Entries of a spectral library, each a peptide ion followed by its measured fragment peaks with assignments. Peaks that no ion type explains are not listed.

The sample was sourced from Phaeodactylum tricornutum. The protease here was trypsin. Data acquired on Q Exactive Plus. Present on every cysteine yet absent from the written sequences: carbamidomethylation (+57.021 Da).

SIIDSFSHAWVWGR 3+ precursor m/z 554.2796
120.081  23.90 "Imm-F"
159.091  5.19 "Imm-W"
173.128  100.00 "a2"
175.119  7.89 "y1"
201.123  23.55 "b2"
207.112  5.41 "internal SF-CO"
209.103  3.77 "internal HA"
225.098  5.58 "internal SH"
229.118  10.28 "internal ID"
232.141  6.16 "y2"
235.107  1.69 "internal SF"
316.150  3.60 "internal IDS"
401.193  3.34 "y3-NH3"
418.219  12.89 "y3"
456.233  6.63 "y7²⁺"
499.752  6.05 "y8²⁺"
517.288  11.94 "y4"
616.801  8.94 "y10²⁺"
665.307  2.96 "y11-H2O²⁺"
674.314  8.26 "y11²⁺"
703.367  21.68 "y5"
730.852  7.34 "y12²⁺"
774.404  30.40 "y6"
911.462  10.06 "y7"
998.490  9.78 "y8"
Confidence: 99%

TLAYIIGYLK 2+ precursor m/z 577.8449
84.081  6.10 "Imm-K-NH3"
86.097  71.48 "Imm-L/I"
129.102  10.79 "y1-H2O"
130.086  4.88 "y1-NH3"
136.075  26.86 "Imm-Y"
143.117  6.46 "internal IG-CO"
147.112  10.68 "y1"
171.112  3.99 "internal IG"
187.143  100.00 "a2"
207.111  4.89 "internal AY-CO"
215.138  34.13 "b2"
221.091  7.59 "internal GY"
235.107  7.30 "internal AY"
260.196  7.18 "y2"
277.154  3.71 "internal YI"
286.174  8.80 "b3"
334.175  9.77 "internal IGY"
348.190  6.97 "internal LAY"
423.262  3.68 "y3"
447.259  3.91 "internal YIIG"
480.281  12.94 "y4"
593.364  12.10 "y5"
706.448  9.68 "y6"
869.509  8.93 "y7"
940.545  18.37 "y8"
Confidence: 99%

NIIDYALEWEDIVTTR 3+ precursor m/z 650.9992
136.075  60.40 "Imm-Y"
159.091  90.23 "Imm-W"
173.128  11.36 "internal VT-CO"
175.118  35.11 "y1"
183.113  11.58 "internal VT-H2O"
200.139  100.00 "a2"
201.124  9.87 "internal VT"
228.133  19.87 "b2"
377.212  38.35 "y3"
589.364  38.11 "y5"
690.350  10.47 "b6"
704.393  87.74 "y6"
833.437  19.73 "y7"
1019.519  20.30 "y8"
Confidence: 99%

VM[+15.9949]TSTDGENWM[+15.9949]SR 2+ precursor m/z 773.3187
175.118  36.09 "y1"
183.111  18.08 "b2-CH4SO"
247.110  100.00 "b2"
262.149  17.76 "y2"
348.156  24.89 "b3"
409.185  16.86 "y3"
595.258  13.27 "y4"
645.303  12.86 "y5-CH4SO"
709.311  38.47 "y5"
831.370  55.61 "y7-CH4SO"
895.362  36.75 "y7"
946.394  26.08 "y8-CH4SO"
1010.394  24.65 "y8"
1047.439  26.92 "y9-CH4SO"
1111.443  24.58 "y9"
1134.470  40.57 "y10-CH4SO"
1198.457  21.95 "y10"
1235.524  81.71 "y11-CH4SO"
1299.518  45.19 "y11"
Confidence: 99%

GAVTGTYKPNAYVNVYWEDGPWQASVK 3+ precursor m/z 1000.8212
214.118  30.30 "internal VN"
228.134  38.57 "b3"
329.183  31.49 "b4"
333.213  25.21 "y3"
377.182  28.93 "internal YVN"
404.250  35.87 "y4"
632.303  24.21 "b7-H2O"
768.401  32.80 "b15²⁺"
815.440  36.10 "y7"
872.465  100.00 "y8"
987.487  61.94 "y9"
1060.546  37.35 "b11"
1098.518  25.52 "y10-H2O"
1116.536  54.55 "y10"
1223.603  43.77 "b12"
1302.616  78.01 "y11"
1322.662  28.18 "b13"
1465.672  65.25 "y12"
Confidence: 99%

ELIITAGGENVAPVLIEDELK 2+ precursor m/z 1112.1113
197.128  13.32 "internal PV"
199.181  11.51 "internal LI-CO"
215.139  30.15 "a2"
227.175  11.38 "internal LI"
243.133  83.45 "b2"
310.212  22.11 "internal PVL"
338.207  11.59 "b3-H2O"
356.218  53.42 "b3"
504.266  9.96 "y4"
552.339  16.75 "b5-H2O"
633.308  29.76 "y5"
667.366  10.41 "internal PVLIED"
746.395  20.26 "y6"
859.479  28.30 "y7"
1055.599  100.00 "y9"
1126.635  61.43 "y10"
1225.704  16.94 "y11"
1339.742  21.34 "y12"
1525.806  19.95 "y14"
1582.831  52.44 "y15"
1653.868  22.29 "y16"
1754.916  29.00 "y17"
Confidence: 99%